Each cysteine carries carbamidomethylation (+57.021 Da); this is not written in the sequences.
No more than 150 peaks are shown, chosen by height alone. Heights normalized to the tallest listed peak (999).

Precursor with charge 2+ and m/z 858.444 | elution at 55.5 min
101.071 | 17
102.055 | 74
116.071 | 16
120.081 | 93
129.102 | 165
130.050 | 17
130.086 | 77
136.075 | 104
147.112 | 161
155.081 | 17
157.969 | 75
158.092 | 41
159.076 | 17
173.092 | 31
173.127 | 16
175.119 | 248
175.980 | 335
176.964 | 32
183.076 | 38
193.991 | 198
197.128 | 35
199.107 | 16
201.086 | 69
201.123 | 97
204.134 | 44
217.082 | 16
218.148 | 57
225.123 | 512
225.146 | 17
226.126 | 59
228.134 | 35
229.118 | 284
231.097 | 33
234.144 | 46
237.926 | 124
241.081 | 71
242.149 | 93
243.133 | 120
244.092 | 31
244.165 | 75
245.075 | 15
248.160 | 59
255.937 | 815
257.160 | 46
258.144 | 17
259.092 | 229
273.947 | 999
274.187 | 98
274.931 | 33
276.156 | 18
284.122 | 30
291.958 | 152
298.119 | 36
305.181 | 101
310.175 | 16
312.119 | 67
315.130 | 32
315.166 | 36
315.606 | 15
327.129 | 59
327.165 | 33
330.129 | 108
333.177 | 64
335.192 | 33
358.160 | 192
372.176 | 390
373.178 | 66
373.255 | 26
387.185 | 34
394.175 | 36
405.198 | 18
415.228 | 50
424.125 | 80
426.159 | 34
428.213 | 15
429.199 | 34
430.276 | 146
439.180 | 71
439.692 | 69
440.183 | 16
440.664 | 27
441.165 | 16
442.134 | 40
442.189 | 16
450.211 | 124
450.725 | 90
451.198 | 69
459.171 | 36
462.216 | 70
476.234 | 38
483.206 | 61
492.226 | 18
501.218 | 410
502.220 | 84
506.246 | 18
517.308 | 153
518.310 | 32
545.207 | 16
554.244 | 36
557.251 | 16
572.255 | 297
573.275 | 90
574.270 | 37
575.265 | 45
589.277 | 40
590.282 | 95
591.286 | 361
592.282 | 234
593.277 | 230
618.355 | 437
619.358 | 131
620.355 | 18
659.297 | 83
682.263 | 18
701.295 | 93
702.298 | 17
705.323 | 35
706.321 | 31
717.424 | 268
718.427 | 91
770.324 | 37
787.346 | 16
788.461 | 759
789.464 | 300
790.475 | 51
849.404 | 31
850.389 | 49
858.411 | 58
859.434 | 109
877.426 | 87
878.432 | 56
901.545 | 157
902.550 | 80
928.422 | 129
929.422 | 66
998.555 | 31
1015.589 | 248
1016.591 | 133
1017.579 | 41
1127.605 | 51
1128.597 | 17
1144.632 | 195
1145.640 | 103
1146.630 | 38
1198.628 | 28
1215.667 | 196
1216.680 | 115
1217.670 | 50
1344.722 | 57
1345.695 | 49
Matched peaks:
| m/z | ion |
|---|---|
| 175.12 | y1 +R |
| 274.19 | y2 +V |
| 373.26 | y3 +V |
| 430.28 | y4 +G |
| 517.31 | y5 +S |
| 618.36 | y6 +T |
| 717.42 | y7 +V |
| 788.46 | y8 +A |
| 901.55 | y9 +I |
| 1015.59 | y10 +N |
| 1144.63 | y11 +E |
| 1215.67 | y12 +A |
| 243.13 | b2 +(+42.01)-TV |
| 372.18 | b3 +E |
| 501.22 | b4 +E |
| 572.26 | b5 +A |
| 701.30 | b6 +E |
| 928.42 | b8 +NI |
| 158.09 | y1-NH3 |
| 257.16 | y2-NH3 |
| 998.56 | y10-NH3 |
| 1127.61 | y11-NH3 |
| 225.12 | b2-H2O |
| 483.21 | b4-H2O |
| 554.24 | b5-H2O |
| 116.07 | a1 |
| 312.12 | EEA-H2O internal |
| 315.13 | AEN internal |
| 330.13 | EEA internal |
| 358.16 | VEE internal |
| 428.21 | AENI internal |
| 429.20 | VEEA internal |
| 459.17 | EEAE internal |
| 102.06 | immonium E |
| 226.13 | b2-H2O iso1 |
| 373.18 | b3 iso1 |
| 502.22 | b4 iso1 |
| 518.31 | y5 iso1 |
| 619.36 | y6 iso1 |
| 702.30 | b6 iso1 |
| 718.43 | y7 iso1 |
| 789.46 | y8 iso1 |
| 902.55 | y9 iso1 |
| 929.42 | b8 iso1 |
| 1016.59 | y10 iso1 |
| 1145.64 | y11 iso1 |
| 1216.68 | y12 iso1 |
Best hit: (+42.01)-TVEEAENIAVTSGVVR 99%
Elemental formula: C72H122N20O28
Backbone bonds with an ion: 14 of 15
Taxon: Homo sapiens
Neutral mass: 1714.873 Da

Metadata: Sample species: Homo sapiens. Recorded for this sample: run type: fraction series; material: post-mortem brain tissue; clinical group: dementia; fraction: ERLIC fraction 10. The digest was prepared with trypsin. Dissociation method: HCD.